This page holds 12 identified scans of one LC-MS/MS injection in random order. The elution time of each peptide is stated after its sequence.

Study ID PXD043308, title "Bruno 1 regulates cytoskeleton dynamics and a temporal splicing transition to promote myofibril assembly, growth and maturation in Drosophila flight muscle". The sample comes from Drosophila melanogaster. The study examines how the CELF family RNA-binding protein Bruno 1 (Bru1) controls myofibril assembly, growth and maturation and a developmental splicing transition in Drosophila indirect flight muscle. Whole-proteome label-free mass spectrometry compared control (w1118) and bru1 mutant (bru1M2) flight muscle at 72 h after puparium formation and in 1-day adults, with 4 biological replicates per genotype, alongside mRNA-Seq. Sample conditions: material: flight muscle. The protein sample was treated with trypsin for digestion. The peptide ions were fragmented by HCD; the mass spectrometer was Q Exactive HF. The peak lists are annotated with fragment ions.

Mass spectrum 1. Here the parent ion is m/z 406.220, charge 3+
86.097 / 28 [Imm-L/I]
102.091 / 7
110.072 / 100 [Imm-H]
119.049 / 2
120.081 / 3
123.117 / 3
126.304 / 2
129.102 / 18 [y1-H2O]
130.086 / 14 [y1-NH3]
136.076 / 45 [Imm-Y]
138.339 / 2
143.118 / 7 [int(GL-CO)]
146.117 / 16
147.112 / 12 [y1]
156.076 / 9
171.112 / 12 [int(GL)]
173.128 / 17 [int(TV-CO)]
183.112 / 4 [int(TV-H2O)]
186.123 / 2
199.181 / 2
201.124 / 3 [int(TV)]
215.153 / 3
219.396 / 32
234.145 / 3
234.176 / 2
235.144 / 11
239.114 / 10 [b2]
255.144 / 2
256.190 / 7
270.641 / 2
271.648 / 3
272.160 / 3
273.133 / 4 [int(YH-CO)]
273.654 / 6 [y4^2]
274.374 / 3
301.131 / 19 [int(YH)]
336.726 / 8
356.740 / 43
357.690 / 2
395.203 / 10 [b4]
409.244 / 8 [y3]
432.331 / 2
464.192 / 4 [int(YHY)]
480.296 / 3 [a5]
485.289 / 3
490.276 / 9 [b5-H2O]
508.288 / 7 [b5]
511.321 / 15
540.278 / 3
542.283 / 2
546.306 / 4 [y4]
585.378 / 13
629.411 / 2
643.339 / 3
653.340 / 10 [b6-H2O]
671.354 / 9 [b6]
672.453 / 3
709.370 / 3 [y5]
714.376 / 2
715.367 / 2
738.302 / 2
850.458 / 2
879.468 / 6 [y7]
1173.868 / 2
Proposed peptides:
* HTVGLYHYVK (confidence 0.99)
RT: 34.6 min

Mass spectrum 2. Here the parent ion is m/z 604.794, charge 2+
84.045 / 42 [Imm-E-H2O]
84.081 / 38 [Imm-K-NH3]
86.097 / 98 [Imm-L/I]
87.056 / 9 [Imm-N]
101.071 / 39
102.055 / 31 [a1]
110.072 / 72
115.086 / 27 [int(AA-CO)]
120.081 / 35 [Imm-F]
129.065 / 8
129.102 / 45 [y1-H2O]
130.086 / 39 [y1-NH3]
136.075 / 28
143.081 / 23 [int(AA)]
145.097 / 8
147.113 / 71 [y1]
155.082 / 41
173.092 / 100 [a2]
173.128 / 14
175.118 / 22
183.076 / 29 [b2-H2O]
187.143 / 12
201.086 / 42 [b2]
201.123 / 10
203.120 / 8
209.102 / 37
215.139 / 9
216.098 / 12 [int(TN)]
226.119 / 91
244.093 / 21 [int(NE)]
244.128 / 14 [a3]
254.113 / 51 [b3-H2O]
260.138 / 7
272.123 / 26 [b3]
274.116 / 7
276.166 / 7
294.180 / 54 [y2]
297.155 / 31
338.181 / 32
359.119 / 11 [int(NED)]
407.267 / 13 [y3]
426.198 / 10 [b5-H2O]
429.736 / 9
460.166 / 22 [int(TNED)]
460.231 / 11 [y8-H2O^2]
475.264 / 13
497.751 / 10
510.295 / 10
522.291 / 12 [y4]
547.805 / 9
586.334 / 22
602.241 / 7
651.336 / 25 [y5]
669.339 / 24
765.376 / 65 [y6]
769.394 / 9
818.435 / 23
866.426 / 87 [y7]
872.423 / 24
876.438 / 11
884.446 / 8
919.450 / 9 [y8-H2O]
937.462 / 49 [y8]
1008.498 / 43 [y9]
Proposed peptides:
* EAAATNEDIFK (confidence 0.99)
RT: 42.6 min

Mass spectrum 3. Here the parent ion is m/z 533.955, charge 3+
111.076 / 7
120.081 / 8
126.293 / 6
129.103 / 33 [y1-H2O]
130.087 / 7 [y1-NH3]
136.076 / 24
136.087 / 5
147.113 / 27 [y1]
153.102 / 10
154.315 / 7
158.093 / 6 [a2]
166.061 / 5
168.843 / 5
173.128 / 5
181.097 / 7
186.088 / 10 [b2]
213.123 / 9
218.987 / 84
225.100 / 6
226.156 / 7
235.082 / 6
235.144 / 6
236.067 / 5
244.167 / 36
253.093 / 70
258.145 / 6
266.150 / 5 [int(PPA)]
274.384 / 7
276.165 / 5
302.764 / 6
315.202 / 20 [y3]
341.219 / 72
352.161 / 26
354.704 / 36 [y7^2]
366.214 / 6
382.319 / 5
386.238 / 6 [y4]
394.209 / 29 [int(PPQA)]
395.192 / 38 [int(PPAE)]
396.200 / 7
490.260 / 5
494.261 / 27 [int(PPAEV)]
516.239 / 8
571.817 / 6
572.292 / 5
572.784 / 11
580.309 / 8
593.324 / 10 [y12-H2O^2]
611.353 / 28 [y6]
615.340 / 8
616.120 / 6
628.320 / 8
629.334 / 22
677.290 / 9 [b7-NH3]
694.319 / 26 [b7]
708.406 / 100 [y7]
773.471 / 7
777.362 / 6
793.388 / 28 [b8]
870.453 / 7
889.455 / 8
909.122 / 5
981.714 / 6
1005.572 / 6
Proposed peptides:
* NANPPAEVVPPQAPAK (confidence 0.90)
* NANPPAEVVPPQAAPK (confidence 0.10)
RT: 41.5 min

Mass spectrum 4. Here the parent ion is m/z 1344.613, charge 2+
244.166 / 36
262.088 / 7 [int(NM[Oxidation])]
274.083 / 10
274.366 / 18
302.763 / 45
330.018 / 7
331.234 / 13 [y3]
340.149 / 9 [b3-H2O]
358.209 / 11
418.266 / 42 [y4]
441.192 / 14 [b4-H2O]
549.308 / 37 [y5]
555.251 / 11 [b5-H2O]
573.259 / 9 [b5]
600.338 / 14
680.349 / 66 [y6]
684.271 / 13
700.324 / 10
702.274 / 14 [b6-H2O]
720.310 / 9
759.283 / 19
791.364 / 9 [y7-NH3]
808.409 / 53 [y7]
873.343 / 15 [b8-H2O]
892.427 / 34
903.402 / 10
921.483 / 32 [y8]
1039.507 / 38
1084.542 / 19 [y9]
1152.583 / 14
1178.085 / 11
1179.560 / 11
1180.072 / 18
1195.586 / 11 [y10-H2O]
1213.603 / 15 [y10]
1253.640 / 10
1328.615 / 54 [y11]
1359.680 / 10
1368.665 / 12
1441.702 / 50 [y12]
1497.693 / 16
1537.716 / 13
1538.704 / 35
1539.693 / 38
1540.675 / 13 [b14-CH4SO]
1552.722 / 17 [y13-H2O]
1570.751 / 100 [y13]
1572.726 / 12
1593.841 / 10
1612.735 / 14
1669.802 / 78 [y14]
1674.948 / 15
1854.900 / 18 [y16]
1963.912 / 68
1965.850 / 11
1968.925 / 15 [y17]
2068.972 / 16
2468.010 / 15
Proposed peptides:
* EIDTNM[Oxidation]NGQVELDEYLQMMSAIK (confidence 0.99)
RT: 78.2 min

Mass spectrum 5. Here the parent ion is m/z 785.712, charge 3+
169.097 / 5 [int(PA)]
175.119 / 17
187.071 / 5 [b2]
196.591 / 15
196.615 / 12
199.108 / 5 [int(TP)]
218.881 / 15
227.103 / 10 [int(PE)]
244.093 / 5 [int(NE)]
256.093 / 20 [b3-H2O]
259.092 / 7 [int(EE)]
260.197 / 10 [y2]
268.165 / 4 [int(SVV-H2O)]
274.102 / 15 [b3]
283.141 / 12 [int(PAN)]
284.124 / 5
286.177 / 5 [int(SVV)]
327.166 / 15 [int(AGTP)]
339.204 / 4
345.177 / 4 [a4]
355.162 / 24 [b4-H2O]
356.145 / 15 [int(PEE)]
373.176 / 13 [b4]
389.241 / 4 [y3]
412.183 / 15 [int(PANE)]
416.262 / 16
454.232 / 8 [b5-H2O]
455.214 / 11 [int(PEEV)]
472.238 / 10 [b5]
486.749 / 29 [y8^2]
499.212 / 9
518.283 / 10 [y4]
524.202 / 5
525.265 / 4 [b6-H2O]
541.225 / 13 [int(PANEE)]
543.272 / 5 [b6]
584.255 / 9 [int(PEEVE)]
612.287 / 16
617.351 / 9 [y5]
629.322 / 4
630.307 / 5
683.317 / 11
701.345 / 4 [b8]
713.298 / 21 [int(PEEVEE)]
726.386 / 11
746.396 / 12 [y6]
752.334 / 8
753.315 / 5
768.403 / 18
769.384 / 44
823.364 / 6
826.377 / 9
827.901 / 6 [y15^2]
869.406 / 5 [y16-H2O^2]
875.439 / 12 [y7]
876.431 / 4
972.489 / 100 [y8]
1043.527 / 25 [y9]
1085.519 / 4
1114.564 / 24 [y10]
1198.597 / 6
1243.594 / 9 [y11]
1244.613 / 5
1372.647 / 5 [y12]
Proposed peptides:
* ADSVVAGTPANEEAAPEEVEEIK (confidence 0.99)
RT: 52.3 min

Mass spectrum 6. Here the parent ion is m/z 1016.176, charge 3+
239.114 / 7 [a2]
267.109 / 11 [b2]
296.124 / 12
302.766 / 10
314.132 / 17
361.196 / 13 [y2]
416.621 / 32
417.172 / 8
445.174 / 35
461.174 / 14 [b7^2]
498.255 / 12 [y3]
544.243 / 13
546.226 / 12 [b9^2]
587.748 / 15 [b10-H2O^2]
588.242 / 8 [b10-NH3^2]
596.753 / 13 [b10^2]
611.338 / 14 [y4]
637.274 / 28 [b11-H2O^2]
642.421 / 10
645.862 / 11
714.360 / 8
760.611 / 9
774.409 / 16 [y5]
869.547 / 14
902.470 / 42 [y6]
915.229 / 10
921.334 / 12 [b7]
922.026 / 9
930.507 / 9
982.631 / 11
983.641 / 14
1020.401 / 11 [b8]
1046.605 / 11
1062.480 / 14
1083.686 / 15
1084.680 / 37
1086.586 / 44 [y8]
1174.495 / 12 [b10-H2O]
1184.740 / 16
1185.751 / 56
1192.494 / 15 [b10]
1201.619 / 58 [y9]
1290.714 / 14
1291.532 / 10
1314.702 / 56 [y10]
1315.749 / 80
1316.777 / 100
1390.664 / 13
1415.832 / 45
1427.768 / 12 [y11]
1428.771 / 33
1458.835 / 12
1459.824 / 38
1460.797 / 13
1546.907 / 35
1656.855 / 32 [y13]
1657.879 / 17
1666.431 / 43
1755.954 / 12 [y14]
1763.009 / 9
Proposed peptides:
* HEYSEQM[Oxidation]VATVVTQLLDALQYLHWR (confidence 0.99)
RT: 95.1 min

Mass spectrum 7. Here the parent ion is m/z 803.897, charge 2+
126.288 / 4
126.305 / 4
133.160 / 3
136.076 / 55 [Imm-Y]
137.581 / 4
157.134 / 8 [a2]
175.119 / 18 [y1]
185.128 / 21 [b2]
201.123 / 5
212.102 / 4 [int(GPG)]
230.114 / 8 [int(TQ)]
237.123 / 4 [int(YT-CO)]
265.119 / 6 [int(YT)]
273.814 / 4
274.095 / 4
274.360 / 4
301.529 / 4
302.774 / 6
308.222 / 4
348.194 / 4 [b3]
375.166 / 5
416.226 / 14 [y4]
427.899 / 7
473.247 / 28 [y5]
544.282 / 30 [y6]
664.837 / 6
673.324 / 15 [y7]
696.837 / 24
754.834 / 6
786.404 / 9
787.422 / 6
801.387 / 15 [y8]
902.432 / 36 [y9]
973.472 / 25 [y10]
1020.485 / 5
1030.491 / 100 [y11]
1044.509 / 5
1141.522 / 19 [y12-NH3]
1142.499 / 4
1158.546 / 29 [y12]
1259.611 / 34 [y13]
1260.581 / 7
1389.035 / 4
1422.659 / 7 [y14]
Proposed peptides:
* IAYTQGATQEAGPGSR (confidence 0.99)
RT: 37.3 min

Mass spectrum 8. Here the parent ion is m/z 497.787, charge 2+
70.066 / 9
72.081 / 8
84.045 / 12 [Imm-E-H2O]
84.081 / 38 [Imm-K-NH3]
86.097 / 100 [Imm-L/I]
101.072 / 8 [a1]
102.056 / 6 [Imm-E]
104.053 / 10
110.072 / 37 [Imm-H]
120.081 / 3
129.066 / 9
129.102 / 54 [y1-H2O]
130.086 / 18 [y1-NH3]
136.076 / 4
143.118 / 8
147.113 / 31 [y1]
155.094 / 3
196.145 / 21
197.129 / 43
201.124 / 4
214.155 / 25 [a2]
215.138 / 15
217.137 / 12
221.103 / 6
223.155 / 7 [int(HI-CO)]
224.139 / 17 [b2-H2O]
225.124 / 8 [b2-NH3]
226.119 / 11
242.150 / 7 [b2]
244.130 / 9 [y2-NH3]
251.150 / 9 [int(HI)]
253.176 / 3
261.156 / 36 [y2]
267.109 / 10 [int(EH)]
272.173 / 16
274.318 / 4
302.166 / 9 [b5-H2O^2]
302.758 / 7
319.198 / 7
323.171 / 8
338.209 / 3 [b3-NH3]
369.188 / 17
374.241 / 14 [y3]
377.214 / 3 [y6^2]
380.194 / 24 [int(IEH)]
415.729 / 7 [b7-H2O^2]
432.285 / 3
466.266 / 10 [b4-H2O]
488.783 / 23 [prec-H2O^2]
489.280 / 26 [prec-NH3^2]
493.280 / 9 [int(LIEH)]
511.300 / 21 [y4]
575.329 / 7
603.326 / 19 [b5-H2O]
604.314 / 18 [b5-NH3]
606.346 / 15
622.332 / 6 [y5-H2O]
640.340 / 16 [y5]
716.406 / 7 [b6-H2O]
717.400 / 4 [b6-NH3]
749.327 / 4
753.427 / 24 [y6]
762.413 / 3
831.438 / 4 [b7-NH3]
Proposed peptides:
* QLIEHINK (confidence 0.99)
RT: 30.5 min

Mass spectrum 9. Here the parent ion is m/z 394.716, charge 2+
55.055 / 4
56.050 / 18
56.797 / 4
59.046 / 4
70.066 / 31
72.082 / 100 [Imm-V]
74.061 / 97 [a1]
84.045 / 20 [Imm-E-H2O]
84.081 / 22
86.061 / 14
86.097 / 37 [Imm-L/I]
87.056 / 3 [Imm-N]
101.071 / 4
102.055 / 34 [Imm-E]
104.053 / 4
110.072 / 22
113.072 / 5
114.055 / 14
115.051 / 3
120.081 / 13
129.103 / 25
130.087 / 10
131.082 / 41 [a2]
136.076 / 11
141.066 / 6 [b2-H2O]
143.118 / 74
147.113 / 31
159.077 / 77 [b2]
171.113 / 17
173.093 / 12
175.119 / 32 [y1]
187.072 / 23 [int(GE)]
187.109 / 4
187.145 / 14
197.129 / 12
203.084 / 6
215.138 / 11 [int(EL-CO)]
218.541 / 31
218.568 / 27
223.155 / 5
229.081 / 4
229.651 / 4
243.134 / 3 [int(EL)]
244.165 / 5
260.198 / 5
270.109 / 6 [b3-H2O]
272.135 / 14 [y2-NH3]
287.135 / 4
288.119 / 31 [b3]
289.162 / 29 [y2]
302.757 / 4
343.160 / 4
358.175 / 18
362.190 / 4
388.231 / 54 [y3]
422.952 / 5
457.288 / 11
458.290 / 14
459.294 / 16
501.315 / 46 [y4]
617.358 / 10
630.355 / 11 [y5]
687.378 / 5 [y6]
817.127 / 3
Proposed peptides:
* TGELVNR (confidence 0.99)
RT: 24.1 min

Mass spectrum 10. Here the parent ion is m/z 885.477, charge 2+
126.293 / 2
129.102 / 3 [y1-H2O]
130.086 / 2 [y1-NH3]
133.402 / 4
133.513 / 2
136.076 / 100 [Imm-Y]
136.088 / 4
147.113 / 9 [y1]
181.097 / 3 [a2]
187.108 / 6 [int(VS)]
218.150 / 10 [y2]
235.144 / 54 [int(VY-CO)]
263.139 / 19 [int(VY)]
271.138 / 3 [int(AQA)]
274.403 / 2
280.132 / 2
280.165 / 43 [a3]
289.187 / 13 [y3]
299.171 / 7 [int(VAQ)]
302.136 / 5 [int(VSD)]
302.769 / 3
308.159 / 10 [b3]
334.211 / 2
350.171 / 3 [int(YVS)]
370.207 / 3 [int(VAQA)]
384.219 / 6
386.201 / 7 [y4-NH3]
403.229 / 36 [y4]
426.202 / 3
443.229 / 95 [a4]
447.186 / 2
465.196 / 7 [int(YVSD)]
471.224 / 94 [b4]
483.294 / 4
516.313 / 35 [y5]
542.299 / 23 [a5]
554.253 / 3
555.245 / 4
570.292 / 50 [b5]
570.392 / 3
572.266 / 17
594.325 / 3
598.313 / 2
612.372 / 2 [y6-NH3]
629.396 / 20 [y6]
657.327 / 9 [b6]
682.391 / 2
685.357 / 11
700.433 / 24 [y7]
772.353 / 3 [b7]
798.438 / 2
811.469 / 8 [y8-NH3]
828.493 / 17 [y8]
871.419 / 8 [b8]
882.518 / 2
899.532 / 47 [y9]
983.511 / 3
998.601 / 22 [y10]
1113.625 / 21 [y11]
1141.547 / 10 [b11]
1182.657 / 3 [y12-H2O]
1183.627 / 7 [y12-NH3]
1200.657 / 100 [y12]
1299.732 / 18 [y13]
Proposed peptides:
* [Gln->pyro-Glu]-QPVYVSDVAQAIINAAK (confidence 0.99)
RT: 89.3 min

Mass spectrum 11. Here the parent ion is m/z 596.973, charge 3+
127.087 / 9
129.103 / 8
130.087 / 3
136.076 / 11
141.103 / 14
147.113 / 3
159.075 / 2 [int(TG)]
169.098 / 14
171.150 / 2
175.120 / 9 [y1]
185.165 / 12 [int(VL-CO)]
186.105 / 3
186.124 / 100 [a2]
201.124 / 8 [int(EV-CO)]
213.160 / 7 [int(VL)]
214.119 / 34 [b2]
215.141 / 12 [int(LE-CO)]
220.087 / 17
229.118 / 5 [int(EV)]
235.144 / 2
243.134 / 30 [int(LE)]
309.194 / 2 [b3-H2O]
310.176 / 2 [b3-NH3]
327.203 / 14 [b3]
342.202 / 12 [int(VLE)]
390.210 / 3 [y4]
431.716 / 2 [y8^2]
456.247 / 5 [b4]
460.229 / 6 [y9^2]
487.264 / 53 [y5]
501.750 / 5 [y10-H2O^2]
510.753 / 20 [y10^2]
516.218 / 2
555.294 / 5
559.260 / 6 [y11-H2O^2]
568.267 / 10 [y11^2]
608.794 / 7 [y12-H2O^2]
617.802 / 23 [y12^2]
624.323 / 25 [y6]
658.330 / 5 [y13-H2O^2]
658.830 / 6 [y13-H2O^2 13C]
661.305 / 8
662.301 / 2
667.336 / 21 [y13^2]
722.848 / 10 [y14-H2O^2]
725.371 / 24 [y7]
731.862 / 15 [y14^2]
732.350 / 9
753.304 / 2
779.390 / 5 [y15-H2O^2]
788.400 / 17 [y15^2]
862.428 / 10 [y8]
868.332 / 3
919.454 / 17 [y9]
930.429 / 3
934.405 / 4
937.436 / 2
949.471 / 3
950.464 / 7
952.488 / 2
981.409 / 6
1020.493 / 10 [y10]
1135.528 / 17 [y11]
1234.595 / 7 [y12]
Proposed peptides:
* NVLEVVDTGHTHPSGAR (confidence 0.99)
RT: 39.7 min

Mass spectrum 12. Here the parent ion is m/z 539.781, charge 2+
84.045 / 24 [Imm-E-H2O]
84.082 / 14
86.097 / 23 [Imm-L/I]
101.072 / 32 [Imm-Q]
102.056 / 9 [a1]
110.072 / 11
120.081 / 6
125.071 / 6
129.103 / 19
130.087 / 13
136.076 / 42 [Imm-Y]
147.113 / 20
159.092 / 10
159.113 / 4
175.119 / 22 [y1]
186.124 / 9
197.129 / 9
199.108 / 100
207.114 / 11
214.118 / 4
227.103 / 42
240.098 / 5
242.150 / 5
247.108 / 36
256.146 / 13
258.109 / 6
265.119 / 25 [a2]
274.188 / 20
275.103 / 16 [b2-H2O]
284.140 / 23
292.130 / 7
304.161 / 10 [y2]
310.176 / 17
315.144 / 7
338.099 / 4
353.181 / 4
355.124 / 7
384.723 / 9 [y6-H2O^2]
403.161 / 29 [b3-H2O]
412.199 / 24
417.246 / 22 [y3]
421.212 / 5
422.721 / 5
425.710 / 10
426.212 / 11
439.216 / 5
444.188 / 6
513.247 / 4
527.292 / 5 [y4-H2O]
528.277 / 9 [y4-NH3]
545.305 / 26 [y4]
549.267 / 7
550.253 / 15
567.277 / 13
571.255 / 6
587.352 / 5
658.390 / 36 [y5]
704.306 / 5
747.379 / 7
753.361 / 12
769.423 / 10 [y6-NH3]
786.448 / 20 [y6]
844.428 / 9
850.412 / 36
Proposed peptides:
* EYQLQLER (confidence 0.99)
RT: 45.1 min